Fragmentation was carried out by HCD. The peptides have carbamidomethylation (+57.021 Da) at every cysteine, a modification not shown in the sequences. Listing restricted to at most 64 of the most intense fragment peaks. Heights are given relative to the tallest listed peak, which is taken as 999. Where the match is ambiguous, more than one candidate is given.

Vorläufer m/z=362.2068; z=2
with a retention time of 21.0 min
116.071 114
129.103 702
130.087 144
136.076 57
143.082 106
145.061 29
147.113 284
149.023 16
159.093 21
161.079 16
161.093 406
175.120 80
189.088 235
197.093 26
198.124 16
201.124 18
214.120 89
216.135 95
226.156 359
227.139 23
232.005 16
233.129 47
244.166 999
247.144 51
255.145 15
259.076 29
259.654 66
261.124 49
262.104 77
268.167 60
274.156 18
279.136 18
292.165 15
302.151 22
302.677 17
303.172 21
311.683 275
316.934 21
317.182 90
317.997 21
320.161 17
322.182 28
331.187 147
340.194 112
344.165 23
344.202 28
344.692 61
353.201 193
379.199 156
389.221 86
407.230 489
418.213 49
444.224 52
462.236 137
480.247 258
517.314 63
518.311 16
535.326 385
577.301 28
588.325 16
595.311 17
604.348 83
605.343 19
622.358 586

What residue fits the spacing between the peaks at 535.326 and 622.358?
The distance between the peaks is 87.032, which fits the residue mass of serine (S), 87.032.

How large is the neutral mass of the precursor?
Applying (m/z − 1.00728) × 2 yields 722.399 Da.

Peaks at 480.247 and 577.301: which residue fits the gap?
For a gap of 97.054, the match is proline (P), with residue mass 97.053.

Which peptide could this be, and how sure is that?
TSKYPK
Reliability: secure

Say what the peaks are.
244.166 y2+, 129.103 y1-H2O+, 622.358 y5+, 407.230 y3+, 161.093 a2+, 535.326 y4+, 226.156 y2-H2O+, 147.113 y1+, 311.683 y5++, 480.247 b4+, 189.088 b2+, 353.201 p-H2O++, 379.199 internal-SKY, 130.087 y1-NH3+, 462.236 b4-H2O+, 216.135 internal-SK, 317.182 b3+, 389.221 y3-H2O+, 604.348 y5-H2O+, 259.654 y4-NH3++, 517.314 y4-H2O+, 268.167 y4++, 136.076 immonium Y, 261.124 internal-YP, 233.129 internal-YP-CO, 577.301 b5+, 227.139 y2-NH3+, 303.172 y5-NH3++, 302.677 y5-H2O++, 198.124 internal-SK-H2O, 292.165 internal-KY

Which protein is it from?
Beta-glucuronidase (GUSB, P08236), residues 192 to 197.